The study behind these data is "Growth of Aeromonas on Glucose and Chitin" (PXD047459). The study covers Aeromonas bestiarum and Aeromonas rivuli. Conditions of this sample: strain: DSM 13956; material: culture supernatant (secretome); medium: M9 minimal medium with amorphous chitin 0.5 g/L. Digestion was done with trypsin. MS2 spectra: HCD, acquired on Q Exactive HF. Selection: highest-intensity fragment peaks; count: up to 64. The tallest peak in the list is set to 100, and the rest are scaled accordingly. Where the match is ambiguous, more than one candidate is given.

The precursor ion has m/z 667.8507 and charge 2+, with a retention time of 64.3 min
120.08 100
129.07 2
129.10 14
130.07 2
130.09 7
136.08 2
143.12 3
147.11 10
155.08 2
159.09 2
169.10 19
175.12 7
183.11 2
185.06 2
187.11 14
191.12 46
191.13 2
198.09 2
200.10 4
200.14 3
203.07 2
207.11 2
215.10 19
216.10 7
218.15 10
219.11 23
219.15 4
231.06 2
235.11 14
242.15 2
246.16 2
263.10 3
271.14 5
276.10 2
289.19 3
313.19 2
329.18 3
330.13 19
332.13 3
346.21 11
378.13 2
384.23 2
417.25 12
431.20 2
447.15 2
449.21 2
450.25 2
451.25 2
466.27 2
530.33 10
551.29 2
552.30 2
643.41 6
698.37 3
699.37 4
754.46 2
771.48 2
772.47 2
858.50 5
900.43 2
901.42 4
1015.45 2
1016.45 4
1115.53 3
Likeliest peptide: VDDFSQIIAGAAK
Probability: 0.99
PTMs: none
Elemental formula: C59H95N15O20
Calculated mass: 1333.6878 Da
Precursor mass error: -0.7 ppm
Share of listed intensity explained: 64%
Backbone bonds with an ion: 10 of 12
Order taken from the database: V1-D2, S5-Q6
Ions assigned:
y_1 147.11
y_2 218.15
y_3 289.19
y_4 346.21
y_5 417.25
y_6 530.33
y_7 643.41
y_9 858.50
b_2 215.10
b_3 330.13
y_1-H2O 129.10
y_1-NH3 130.09
y_2-H2O 200.14
y_4-NH3 329.18
a_2 187.11
int AG 129.07
int SQ-H2O 198.09
int AGA 200.10
int DD-CO 203.07
int FS-CO 207.11
int SQ 216.10
int DD 231.06
int FS 235.11
int QI 242.15
int DF 263.10
int AGAA 271.14
int IAGA 313.19
int DDF 378.13
imm F 120.08